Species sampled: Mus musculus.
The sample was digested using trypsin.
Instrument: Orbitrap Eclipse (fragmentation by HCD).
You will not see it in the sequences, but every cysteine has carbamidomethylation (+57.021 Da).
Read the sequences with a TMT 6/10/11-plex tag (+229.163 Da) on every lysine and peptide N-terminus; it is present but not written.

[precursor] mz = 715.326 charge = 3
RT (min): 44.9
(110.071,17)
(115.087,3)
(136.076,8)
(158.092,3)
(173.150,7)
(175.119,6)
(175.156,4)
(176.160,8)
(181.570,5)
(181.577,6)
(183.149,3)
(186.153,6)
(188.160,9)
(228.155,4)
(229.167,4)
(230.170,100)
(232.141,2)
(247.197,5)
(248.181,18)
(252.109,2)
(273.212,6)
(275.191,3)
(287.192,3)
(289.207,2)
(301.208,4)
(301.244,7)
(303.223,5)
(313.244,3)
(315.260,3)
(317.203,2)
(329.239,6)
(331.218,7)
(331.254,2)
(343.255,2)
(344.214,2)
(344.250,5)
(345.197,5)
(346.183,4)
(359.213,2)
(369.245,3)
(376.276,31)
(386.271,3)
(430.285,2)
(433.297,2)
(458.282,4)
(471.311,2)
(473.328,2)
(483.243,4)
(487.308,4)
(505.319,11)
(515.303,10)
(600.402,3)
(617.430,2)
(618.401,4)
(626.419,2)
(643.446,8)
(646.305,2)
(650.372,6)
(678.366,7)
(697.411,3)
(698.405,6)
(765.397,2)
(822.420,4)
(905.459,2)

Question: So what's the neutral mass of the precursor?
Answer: In daltons, 2142.956, from (m/z − 1.00728) × 3.

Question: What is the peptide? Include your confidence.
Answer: VEGYSGTAGDSMNYHNGR
Confidence: firm, 99%
Also possible: none found

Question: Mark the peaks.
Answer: 110.071 is Imm-H; 136.076 is Imm-Y; 158.092 is y_1-NH3; 175.119 is y_1; 230.170 is cleaved tag; 232.141 is y_2; 301.244 is a_1; 329.239 is b_1; 346.183 is y_3; 430.285 is a_2; 458.282 is b_2; 483.243 is y_4; 487.308 is a_3; 515.303 is b_3; 646.305 is y_5; 650.372 is a_4; 678.366 is b_4; 765.397 is b_5; 822.420 is b_6; 905.459 is b_7-H2O

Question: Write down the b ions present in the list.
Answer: b1, b2, b3, b4, b5 and b6.

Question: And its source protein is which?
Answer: Tenascin (Tnc, Q80YX1), residues 2012 to 2029.

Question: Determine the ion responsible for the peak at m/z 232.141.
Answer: The peak at m/z 232.141 is y_2: the last 2 residues (GR), charge 1+.

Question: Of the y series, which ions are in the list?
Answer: y1, y2, y3, y4 and y5.